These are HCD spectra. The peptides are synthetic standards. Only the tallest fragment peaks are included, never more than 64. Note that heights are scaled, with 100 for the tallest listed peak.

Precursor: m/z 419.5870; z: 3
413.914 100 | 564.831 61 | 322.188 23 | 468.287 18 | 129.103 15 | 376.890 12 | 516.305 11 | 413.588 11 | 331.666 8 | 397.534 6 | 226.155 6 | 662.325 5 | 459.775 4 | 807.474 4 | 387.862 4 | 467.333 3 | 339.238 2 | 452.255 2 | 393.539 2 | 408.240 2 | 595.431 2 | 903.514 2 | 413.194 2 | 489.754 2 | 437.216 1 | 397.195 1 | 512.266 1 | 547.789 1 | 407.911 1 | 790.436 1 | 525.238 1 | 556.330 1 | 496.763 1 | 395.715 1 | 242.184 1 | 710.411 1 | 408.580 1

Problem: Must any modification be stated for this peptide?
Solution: No reportable modification.

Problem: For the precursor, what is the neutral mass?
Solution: 1255.739 Da, where the mass equals 3 times (m/z − 1.00728).

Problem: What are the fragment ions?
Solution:
322.188 → y2 +FR
437.216 → y3 +D
662.325 → y5 +PQ
331.666 → y5^2
395.715 → y6^2 +K
903.514 → y7 +L
452.255 → y7^2
516.305 → y8^2 +K
564.831 → y9^2 +P
376.890 → y9^3
226.155 → b2 +KP
467.333 → b4 +KL
595.431 → b5 +K
468.287 → b8^2 +PQD
459.775 → b8-NH3^2
413.588 → parent-H2O^3
413.914 → parent-NH3^3
242.184 → int. KL
339.238 → int. PKL

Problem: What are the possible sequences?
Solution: KPKLKPQDFR (99%)